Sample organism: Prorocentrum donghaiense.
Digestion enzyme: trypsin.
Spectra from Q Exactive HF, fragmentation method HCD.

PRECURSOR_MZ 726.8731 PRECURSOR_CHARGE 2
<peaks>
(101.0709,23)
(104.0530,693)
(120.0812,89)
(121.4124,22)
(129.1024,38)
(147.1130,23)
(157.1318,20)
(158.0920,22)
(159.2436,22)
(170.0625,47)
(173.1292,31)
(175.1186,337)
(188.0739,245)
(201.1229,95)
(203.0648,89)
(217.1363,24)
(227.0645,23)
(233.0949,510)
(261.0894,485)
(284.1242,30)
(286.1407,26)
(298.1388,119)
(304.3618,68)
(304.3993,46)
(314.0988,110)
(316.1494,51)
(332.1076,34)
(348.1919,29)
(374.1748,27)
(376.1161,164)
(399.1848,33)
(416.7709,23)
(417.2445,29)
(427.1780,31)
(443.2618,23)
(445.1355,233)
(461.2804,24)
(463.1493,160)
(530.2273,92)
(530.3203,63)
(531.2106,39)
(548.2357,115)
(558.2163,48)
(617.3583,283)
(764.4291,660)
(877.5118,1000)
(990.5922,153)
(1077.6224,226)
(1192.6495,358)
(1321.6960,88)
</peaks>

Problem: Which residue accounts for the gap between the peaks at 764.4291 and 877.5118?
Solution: The spacing comes out at 113.0827. That corresponds to leucine or isoleucine (L/I), residue mass 113.0841.

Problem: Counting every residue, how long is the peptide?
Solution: 12 amino acid residues.

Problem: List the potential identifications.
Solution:
#1 MEDSIIFSLIER	confident

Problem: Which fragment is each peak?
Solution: 104.05: immonium M, 120.08: immonium F, 158.09: y1-NH3+, 173.13: internal SI-CO, 175.12: y1+, 201.12: internal SI, 203.06: internal DS, 233.09: a2+, 261.09: b2+, 298.14: internal DSI-H2O, 314.10: internal EDS-H2O, 316.15: internal DSI, 332.11: internal EDS, 348.19: internal IFS, 376.12: b3+, 417.24: y3+, 445.14: b4-H2O+, 463.15: b4+, 558.22: b5-H2O+, 617.36: y5+, 764.43: y6+, 877.51: y7+, 990.59: y8+, 1077.62: y9+, 1192.65: y10+, 1321.70: y11+

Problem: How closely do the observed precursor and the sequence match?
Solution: By calculation the m/z is 726.8738, which means an error of -0.9 ppm.

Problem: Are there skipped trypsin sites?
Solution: Zero.

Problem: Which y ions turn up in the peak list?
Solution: y1, y3, y5, y6, y7, y8, y9, y10 and y11.

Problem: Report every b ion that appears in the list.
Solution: b2, b3 and b4.